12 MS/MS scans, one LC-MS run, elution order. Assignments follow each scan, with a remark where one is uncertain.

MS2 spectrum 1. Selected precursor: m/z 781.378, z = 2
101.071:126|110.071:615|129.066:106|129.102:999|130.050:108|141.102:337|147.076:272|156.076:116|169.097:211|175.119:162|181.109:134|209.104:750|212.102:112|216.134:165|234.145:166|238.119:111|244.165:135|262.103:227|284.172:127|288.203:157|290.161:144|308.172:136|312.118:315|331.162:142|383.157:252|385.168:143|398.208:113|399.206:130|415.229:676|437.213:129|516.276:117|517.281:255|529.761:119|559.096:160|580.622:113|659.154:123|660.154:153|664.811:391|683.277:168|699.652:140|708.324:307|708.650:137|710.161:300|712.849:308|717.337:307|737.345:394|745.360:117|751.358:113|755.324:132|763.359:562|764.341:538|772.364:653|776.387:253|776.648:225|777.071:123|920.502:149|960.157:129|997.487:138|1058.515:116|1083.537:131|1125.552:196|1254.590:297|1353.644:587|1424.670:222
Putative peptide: HAVEQYRAQC(pam)ASK (prob. 0.70) / other (prob. 0.30)
Peak labels: imm. Q = 101.071, imm. H = 110.071, y1-H2O+ = 129.102, a2+ = 181.109, b2+ = 209.104, y2-H2O+ = 216.134, y2+ = 234.145, b3-H2O+ = 290.161, b3+ = 308.172, b4+ = 437.213, b11++ = 664.811, b12++ = 708.324, y12++ = 712.849, precursor-H2O++ = 772.364, y8+ = 997.487, b9+ = 1083.537, y9+ = 1125.552, y10+ = 1254.590, y11+ = 1353.644

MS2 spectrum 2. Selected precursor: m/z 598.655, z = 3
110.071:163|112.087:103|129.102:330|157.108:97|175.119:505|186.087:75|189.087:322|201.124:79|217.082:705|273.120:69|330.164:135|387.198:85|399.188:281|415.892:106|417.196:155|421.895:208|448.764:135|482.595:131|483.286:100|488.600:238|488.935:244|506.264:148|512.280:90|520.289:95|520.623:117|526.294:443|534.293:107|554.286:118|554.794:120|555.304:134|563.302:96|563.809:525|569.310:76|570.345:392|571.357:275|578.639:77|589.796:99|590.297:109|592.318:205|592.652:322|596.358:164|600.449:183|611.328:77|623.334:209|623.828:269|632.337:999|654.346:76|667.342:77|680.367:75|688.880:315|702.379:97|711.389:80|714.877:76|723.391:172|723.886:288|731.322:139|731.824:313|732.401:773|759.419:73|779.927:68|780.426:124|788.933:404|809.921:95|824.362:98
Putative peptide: SEISIHTESGRPPARR with an M+1 precursor (prob. 0.99)
Source protein: Aerotolerance regulator N-terminal domain-containing protein (Amuc_1165, B2URA5)
Peak labels: imm. H = 110.071, imm. R-NH3 = 112.087, y1-H2O+ = 157.108, y1+ = 175.119, a2+ = 189.087, internal IS = 201.124, b2+ = 217.082, b3+ = 330.164, b4-H2O+ = 399.188, b4+ = 417.196, y8++ = 448.764, y13+++ = 488.600, y13+++ iso1 = 488.935, y14+++ = 526.294, y10++ = 563.809, y15+++ = 569.310, b11-H2O++ = 590.297, precursor-H2O+++ = 592.318, precursor-H2O+++ iso1 = 592.652, y5+ = 596.358, y11-H2O++ = 623.334, y11-NH3++ = 623.828, y11++ = 632.337, b6+ = 667.342, y12-NH3++ = 680.367, y12++ = 688.880, y13-H2O++ = 723.391, y13-NH3++ = 723.886, y13++ = 732.401, y14-H2O++ = 779.927, y14-NH3++ = 780.426, y14++ = 788.933, b15++ = 809.921

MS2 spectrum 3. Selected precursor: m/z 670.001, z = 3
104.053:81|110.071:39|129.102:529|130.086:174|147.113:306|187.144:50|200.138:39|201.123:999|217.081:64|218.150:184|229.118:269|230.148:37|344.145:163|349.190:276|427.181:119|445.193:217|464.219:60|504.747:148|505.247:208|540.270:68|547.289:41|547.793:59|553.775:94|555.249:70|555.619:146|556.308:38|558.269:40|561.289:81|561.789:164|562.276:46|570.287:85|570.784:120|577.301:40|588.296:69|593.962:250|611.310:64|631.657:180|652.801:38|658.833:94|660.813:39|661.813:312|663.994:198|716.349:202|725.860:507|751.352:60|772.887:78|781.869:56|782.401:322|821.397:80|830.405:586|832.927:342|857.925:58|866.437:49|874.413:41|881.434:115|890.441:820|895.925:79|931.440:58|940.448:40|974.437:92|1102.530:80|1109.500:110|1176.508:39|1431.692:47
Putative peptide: DLDTLKTDRQAC(pam)LDMAK (prob. 0.75) / other (prob. 0.25)
Peak labels: imm. M = 104.053, y1-H2O+ = 129.102, y1-NH3+ = 130.086, y1+ = 147.113, y2-H2O+ = 200.138, a2+ = 201.123, internal DT = 217.081, y2+ = 218.150, b2+ = 229.118, internal KT = 230.148, b3+ = 344.145, y3+ = 349.190, b4-H2O+ = 427.181, b4+ = 445.193, y4+ = 464.219, b5-H2O+ = 540.270, y9++ = 553.775, y14+++ = 555.619, y5+ = 577.301, y15+++ = 593.962, y16+++ = 631.657, y11-H2O++ = 652.801, y11++ = 661.813, precursor-H2O+++ = 663.994, b12++ = 716.349, y12++ = 725.860, y6+ = 751.352, b13++ = 772.887, y13++ = 782.401, b14-H2O++ = 821.397, b14++ = 830.405, y14++ = 832.927, y15-H2O++ = 881.434, y15++ = 890.441, b15++ = 895.925, b16++ = 931.440, b12+ = 1431.692

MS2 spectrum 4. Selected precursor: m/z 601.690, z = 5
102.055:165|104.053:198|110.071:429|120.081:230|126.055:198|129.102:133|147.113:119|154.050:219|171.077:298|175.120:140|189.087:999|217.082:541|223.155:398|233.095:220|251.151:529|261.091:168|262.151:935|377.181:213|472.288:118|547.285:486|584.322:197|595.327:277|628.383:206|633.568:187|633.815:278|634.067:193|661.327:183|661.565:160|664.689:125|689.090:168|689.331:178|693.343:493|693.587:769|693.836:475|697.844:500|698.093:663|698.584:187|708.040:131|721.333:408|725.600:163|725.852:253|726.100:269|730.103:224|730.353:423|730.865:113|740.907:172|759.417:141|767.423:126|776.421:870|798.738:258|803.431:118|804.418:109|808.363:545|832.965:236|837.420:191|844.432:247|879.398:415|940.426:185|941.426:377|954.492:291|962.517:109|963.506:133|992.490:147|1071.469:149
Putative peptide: SEEQHGSEENGGIRINKFLASC(pam)GIDSR (prob. 0.40) / other (prob. 0.60)
Peak labels: imm. E = 102.055, imm. H = 110.071, imm. F = 120.081, y1+ = 175.120, a2+ = 189.087, b2+ = 217.082, y2+ = 262.151, y3+ = 377.181, y5+ = 547.285, y18+++ = 664.689, y6+ = 721.333, y22+++ = 798.738, y7+ = 808.363, y23+++ = 844.432, y8+ = 879.398, y9+ = 992.490

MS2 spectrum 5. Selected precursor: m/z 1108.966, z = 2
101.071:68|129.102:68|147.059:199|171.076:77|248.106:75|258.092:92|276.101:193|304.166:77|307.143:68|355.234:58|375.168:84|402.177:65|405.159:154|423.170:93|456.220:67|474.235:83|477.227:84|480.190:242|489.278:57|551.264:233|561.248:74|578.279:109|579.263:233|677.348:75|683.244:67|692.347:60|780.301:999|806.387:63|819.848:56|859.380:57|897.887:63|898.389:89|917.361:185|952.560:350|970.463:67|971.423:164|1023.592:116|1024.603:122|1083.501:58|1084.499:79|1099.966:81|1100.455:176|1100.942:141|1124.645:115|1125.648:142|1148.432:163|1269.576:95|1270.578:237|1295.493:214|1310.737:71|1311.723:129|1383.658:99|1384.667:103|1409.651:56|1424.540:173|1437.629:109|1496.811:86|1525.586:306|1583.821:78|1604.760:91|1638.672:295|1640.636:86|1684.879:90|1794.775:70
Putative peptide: C(pam)TFGVLTEFCQHPGSCECGK (prob. 0.75) / other (prob. 0.25)
Peak labels: imm. Q = 101.071, y1-H2O+ = 129.102, a1+ = 147.059, a2+ = 248.106, b2-H2O+ = 258.092, b2+ = 276.101, internal FGV = 304.166, y3+ = 307.143, b3-H2O+ = 405.159, b3+ = 423.170, b4+ = 480.190, a5+ = 551.264, b5-H2O+ = 561.248, b5+ = 579.263, y7+ = 683.244, b6+ = 692.347, y8+ = 780.301, y15++ = 819.848, y17++ = 897.887, y17++ iso1 = 898.389, y9+ = 917.361, y18++ = 971.423, precursor-H2O++ = 1099.966, precursor-NH3++ = 1100.455, y11+ = 1148.432, y12+ = 1295.493, y13+ = 1424.540, b12+ = 1437.629, y14+ = 1525.586, y15+ = 1638.672, y17+ = 1794.775

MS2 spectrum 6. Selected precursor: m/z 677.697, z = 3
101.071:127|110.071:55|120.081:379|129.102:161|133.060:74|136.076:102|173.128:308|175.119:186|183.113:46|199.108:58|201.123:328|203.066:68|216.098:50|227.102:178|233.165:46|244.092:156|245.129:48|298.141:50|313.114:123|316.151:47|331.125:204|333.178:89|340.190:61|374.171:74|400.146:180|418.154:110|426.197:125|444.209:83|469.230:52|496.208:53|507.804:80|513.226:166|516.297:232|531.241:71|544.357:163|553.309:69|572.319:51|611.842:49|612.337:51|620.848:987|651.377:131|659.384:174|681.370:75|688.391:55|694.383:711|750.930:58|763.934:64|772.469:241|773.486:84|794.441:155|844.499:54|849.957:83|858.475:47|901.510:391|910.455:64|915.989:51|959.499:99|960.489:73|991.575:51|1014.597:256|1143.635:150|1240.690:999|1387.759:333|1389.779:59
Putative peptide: ISDQSIFPEIELDQIKR (prob. 0.99)
Source protein: Large ribosomal subunit protein uL5 (rplE, B2UQM3)
Peak labels: imm. Q = 101.071, imm. F = 120.081, a2+ = 173.128, y1+ = 175.119, b2-H2O+ = 183.113, internal PE-CO = 199.108, b2+ = 201.123, internal SD = 203.066, internal QS = 216.098, internal PE = 227.102, internal DQ = 244.092, internal FP = 245.129, b3-H2O+ = 298.141, internal SDQ-H2O = 313.114, b3+ = 316.151, internal SDQ = 331.125, internal FPE = 374.171, internal SDQS = 418.154, b4-H2O+ = 426.197, b4+ = 444.209, internal PEIE = 469.230, y8++ = 507.804, b5-H2O+ = 513.226, b5+ = 531.241, y4+ = 544.357, y9++ = 572.319, y10-H2O++ = 611.842, y10-NH3++ = 612.337, y10++ = 620.848, y5+ = 659.384, y11++ = 694.383, y12++ = 750.930, y6+ = 772.469, y13++ = 794.441, y14-NH3++ = 849.957, y14++ = 858.475, y7+ = 901.510, y15++ = 915.989, y16++ = 959.499, y8+ = 1014.597, y9+ = 1143.635, y10+ = 1240.690, y11+ = 1387.759

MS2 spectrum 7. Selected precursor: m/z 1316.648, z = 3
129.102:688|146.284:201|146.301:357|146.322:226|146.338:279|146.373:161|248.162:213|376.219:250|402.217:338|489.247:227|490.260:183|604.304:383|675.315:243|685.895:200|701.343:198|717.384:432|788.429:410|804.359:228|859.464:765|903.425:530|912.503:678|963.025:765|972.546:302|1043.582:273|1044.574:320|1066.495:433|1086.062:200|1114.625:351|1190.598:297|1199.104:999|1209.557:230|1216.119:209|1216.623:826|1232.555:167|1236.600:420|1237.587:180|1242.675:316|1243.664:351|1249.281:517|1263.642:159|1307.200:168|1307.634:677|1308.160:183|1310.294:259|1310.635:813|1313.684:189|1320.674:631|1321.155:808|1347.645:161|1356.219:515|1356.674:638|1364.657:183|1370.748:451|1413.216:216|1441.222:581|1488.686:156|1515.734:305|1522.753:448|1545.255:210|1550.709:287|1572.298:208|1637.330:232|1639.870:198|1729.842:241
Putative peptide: AMKASGEEVYGLAGGEPEMDTPENIKQAAIAALNNGATK with an M+1 precursor (prob. 0.99)
Source protein: Aminotransferase (Amuc_1589, B2ULM2)
Peak labels: y1-H2O+ = 129.102, y2+ = 248.162, y4+ = 376.219, b4+ = 402.217, b5+ = 489.247, y5+ = 490.260, y6+ = 604.304, b7+ = 675.315, y14++ = 685.895, y7+ = 717.384, y8+ = 788.429, b8+ = 804.359, y9+ = 859.464, b9+ = 903.425, y18++ = 912.503, y19++ = 963.025, y10+ = 972.546, y11+ = 1043.582, b10+ = 1066.495, y21++ = 1086.062, y12+ = 1114.625, y23-NH3++ = 1190.598, y23++ = 1199.104, b24++ = 1232.555, b12+ = 1236.600, y13+ = 1242.675, y24++ = 1263.642, b13+ = 1307.634, precursor-H2O+++ = 1310.294, precursor-NH3+++ = 1310.635, y26++ = 1320.674, b14-NH3+ = 1347.645, b14+ = 1364.657, y29++ = 1441.222, y30++ = 1522.753, b16+ = 1550.709, y31++ = 1572.298, y34++ = 1729.842

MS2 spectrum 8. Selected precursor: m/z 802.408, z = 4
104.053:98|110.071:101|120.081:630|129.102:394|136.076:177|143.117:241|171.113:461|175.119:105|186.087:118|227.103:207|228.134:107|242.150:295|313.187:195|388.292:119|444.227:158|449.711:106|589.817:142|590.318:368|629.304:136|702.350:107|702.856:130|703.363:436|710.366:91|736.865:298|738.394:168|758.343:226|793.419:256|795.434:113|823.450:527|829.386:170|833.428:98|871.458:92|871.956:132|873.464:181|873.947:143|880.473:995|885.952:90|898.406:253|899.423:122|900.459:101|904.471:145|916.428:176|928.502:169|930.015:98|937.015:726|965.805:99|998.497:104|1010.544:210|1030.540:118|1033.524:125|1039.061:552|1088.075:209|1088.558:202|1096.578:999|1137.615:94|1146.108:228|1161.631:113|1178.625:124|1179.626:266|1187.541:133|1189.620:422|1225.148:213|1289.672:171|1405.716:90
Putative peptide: VAAAMGQEASVDGFLNGLNSLKEAC(pam)GVDKLK (prob. 0.65) / other (prob. 0.35)
Peak labels: imm. M = 104.053, imm. F = 120.081, y1-H2O+ = 129.102, a2+ = 143.117, b2+ = 171.113, internal GQ = 186.087, internal LN = 228.134, b3+ = 242.150, b4+ = 313.187, y3+ = 388.292, b5+ = 444.227, b7+ = 629.304, y13++ = 738.394, b8+ = 758.343, y22+++ = 793.419, y15++ = 823.450, b9+ = 829.386, y16-H2O++ = 871.458, y16-NH3++ = 871.956, y16++ = 880.473, b10-H2O+ = 898.406, b10+ = 916.428, y17-NH3++ = 928.502, y17++ = 937.015, y18++ = 1010.544, y19-NH3++ = 1030.540, y9+ = 1033.524, y19++ = 1039.061, y20++ = 1096.578, y21++ = 1146.108, y10+ = 1161.631, b13+ = 1187.541, y22++ = 1189.620, y23++ = 1225.148, y24++ = 1289.672

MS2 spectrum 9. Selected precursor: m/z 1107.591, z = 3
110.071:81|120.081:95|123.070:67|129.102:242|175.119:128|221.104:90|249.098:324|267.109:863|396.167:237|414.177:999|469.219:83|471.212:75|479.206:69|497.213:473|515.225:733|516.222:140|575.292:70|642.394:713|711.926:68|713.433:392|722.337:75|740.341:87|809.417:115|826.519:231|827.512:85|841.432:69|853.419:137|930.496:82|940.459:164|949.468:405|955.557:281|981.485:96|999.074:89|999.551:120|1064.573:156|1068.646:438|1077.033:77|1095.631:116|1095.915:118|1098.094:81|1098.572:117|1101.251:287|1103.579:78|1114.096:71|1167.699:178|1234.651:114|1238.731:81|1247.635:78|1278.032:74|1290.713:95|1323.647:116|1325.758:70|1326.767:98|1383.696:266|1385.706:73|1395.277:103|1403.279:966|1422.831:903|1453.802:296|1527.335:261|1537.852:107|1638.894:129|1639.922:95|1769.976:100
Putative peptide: EHFTPGAIQLNDVKMTDPSAVLELAPGSILR with an M+1 precursor (prob. 0.99)
Source protein: Tyrosine--tRNA ligase (Amuc_0140, B2ULU0)
Peak labels: imm. H = 110.071, imm. F = 120.081, y1+ = 175.119, b2-H2O+ = 249.098, b2+ = 267.109, b3-H2O+ = 396.167, b3+ = 414.177, b4-H2O+ = 497.213, b4+ = 515.225, y6+ = 642.394, y14++ = 711.926, y7+ = 713.433, b7-H2O+ = 722.337, b7+ = 740.341, y8+ = 826.519, b15++ = 841.432, b8+ = 853.419, b17-H2O++ = 940.459, b17++ = 949.468, y9+ = 955.557, b9+ = 981.485, y19++ = 999.074, y10+ = 1068.646, b20++ = 1077.033, precursor-H2O+++ = 1101.251, y11+ = 1167.699, y12+ = 1238.731, b23++ = 1247.635, y24++ = 1290.713, b12+ = 1323.647, y13+ = 1325.758, y13+ iso1 = 1326.767, y27++ = 1403.279, y14+ = 1422.831, y28++ = 1453.802, y29++ = 1527.335, y15+ = 1537.852, y16+ = 1638.894, y17+ = 1769.976

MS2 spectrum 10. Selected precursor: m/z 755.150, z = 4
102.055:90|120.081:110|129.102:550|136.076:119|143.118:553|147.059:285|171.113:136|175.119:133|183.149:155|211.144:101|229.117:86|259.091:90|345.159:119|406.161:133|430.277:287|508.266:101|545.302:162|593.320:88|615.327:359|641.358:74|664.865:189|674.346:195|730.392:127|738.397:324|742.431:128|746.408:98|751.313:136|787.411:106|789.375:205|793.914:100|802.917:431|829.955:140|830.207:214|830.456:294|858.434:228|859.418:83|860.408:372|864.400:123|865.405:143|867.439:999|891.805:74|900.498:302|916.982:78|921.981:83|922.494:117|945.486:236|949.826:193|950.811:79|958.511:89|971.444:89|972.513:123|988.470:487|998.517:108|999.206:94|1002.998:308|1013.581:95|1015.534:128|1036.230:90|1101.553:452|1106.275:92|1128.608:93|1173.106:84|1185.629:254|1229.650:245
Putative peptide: GIC(pam)SIKGGLLDGVEEFVKIQADEDGVVR (prob. 0.90)
Source protein: Nucleotidyl transferase domain-containing protein (Amuc_0031, B2UL89)
Peak labels: imm. E = 102.055, imm. F = 120.081, a2+ = 143.118, b2+ = 171.113, y1+ = 175.119, internal LD = 229.117, internal EE = 259.091, b3+ = 345.159, internal EEF = 406.161, y4+ = 430.277, y5+ = 545.302, b12++ = 593.320, y11++ = 615.327, y12++ = 664.865, y6+ = 674.346, b7+ = 730.392, y13++ = 738.397, b8+ = 787.411, y7+ = 789.375, y14-H2O++ = 793.914, y14++ = 802.917, y15-H2O++ = 858.434, y8+ = 860.408, y15++ = 867.439, y25+++ = 891.805, b9+ = 900.498, y16++ = 916.982, y17++ = 945.486, y26+++ = 949.826, y9-NH3+ = 971.444, y9+ = 988.470, y18++ = 1002.998, b10+ = 1013.581, y10+ = 1101.553, b11+ = 1128.608, y22++ = 1173.106, b12+ = 1185.629, y11+ = 1229.650

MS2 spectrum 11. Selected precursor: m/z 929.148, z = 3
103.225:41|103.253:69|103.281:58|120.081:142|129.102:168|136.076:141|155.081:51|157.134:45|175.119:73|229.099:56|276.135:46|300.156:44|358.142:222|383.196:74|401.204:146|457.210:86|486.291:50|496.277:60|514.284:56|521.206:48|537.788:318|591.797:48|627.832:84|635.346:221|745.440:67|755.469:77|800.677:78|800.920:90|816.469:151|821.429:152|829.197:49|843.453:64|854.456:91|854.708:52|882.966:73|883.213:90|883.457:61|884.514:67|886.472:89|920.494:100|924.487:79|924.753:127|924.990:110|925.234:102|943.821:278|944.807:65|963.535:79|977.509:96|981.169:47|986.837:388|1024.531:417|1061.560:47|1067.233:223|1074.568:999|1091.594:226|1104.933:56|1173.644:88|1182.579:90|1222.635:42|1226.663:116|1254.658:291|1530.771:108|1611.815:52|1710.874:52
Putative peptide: SRAGLFLAFQYPMEVPGVSNANFLR with an M+1 precursor (prob. 0.90)
Source protein: FeS assembly ATPase SufC (Amuc_0487, B2UNV5)
Peak labels: imm. F = 120.081, imm. Y = 136.076, internal PG = 155.081, y1+ = 175.119, internal PM = 229.099, internal FQ = 276.135, internal PME = 358.142, internal PMEV = 457.210, internal YPME = 521.206, y10++ = 537.788, b11++ = 627.832, b7+ = 745.440, b8+ = 816.469, y7+ = 821.429, y8+ = 920.494, b9+ = 963.535, y9+ = 977.509, y10+ = 1074.568, b10+ = 1091.594, y11+ = 1173.644, a11+ = 1226.663, b11+ = 1254.658, y14+ = 1530.771, b14+ = 1611.815, b15+ = 1710.874

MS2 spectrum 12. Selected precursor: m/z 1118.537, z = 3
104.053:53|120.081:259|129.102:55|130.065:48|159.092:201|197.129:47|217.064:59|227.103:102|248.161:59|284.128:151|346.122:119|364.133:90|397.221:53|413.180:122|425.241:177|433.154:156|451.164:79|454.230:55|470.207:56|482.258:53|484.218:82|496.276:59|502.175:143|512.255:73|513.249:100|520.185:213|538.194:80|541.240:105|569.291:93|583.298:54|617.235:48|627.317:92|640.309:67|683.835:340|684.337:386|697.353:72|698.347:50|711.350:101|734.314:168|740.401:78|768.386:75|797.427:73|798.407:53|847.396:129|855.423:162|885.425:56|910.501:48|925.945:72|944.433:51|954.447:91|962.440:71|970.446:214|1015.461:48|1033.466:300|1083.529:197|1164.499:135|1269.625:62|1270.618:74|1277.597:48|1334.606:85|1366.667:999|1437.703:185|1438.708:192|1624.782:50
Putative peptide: (+26)-CSFSSPVIDAMIGLGPEWAPWLDSAQSSFTK (prob. 0.85) / other (prob. 0.15)
Source protein: Uncharacterized protein (Amuc_0513, B2UNY1)
Peak labels: imm. M = 104.053, imm. F = 120.081, y1-H2O+ = 129.102, imm. W = 159.092, internal PV = 197.129, b2+ = 217.064, internal PE = 227.103, y2+ = 248.161, b3-H2O+ = 346.122, b3+ = 364.133, internal PWL = 397.221, internal PEW = 413.180, internal PVID = 425.241, b4-H2O+ = 433.154, b4+ = 451.164, internal GPEW = 470.207, y4+ = 482.258, internal PEWA = 484.218, internal PVIDA = 496.276, b5-H2O+ = 520.185, b5+ = 538.194, y5+ = 569.291, b6-H2O+ = 617.235, internal PVIDAM = 627.317, y12++ = 683.835, y12++ iso1 = 684.337, y6+ = 697.353, b7+ = 734.314, y7+ = 768.386, b8+ = 847.396, y8+ = 855.423, b9-H2O+ = 944.433, b9+ = 962.440, y9+ = 970.446, b10-H2O+ = 1015.461, b10+ = 1033.466, y10+ = 1083.529, b11+ = 1164.499, y11+ = 1269.625, y11+ iso1 = 1270.618, b12+ = 1277.597, b13+ = 1334.606, y12+ = 1366.667, y13+ = 1437.703, y13+ iso1 = 1438.708

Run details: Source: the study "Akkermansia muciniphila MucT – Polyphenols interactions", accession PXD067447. The sample analysed here came from Akkermansia muciniphila ATCC BAA-835. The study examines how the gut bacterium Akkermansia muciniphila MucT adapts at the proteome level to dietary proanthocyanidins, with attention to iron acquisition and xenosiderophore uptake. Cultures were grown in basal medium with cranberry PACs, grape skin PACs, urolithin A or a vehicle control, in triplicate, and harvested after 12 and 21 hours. Experimental condition: strain: MucT (ATCC BAA-835); material: cells; medium: basal medium; treatment: vehicle control; time: 12 h. Protein digestion was performed with trypsin. Instrument = Orbitrap Exploris 480; fragmentation = HCD.